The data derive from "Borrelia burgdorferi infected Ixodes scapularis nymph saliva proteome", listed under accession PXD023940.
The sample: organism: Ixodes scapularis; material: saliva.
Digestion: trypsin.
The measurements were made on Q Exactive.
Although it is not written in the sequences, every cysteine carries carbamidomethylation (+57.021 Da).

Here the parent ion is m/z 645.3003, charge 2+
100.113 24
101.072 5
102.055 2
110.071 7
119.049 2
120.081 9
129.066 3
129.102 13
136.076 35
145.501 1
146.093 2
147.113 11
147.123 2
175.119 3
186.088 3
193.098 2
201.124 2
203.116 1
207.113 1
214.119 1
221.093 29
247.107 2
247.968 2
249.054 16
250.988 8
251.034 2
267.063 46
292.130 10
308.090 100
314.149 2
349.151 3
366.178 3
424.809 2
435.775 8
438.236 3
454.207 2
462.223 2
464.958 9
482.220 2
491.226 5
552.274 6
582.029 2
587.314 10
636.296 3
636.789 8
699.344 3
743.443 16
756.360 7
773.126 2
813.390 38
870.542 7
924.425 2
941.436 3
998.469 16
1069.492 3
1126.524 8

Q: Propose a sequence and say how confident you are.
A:
#1 YGAGQGGFNSGFK, 99%

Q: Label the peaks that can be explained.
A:
101.072 immonium Q
120.081 immonium F
129.102 y1-H2O
136.076 immonium Y
147.113 y1
186.088 internal GAG
193.098 a2
221.093 b2
292.130 b3
314.149 internal GAGQ
349.151 b4
438.236 y4
462.223 y9-H2O^2+
491.226 y10-NH3^2+
552.274 y5
636.296 precursor-H2O^2+
636.789 precursor-NH3^2+
699.344 y6
756.360 y7
813.390 y8
924.425 y9-NH3
941.436 y9
998.469 y10
1069.492 y11
1126.524 y12

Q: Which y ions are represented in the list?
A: y1, y4, y5, y6, y7, y8, y9, y10, y11 and y12.

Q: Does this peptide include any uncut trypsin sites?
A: None.

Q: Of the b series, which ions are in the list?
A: b2, b3 and b4.